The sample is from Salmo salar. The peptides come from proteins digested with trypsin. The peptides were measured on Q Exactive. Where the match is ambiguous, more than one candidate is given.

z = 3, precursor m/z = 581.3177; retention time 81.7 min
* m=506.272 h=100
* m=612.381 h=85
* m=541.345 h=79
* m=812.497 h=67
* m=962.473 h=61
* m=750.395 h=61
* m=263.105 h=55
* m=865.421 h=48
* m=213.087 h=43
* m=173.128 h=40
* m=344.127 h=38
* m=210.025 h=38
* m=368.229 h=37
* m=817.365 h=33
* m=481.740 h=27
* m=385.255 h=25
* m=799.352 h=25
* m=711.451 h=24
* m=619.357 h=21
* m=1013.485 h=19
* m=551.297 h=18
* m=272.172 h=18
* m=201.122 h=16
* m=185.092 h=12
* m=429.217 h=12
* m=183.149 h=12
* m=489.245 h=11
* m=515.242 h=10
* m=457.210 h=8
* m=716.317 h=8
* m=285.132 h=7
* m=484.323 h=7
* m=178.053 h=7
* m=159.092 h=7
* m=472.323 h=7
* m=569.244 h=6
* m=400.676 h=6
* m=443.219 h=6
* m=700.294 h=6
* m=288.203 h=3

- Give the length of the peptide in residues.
  Residue count: 16.

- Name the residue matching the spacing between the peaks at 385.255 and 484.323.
  The residue mass of valine (V) is 99.068, which matches the gap of 99.068.

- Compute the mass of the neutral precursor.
  1740.931 Da. Working: subtract the proton mass 1.00728 from the m/z, then multiply by 3.

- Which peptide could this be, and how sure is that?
  VMHFSNTITVAGVPIR, confident

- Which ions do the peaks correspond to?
  y2	288.20
y3-NH3	368.23
y3	385.26
b7-NH3 2+	400.68
b8-NH3 2+	457.21
y4	484.32
b4	515.24
y5	541.35
y6	612.38
y7	711.45
b6	716.32
b7-H2O	799.35
y8	812.50
b7	817.37
b9-H2O	1013.49

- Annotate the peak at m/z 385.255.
  The m/z 385.255 peak is y3, meaning the last 3 residues (PIR), charge 1+.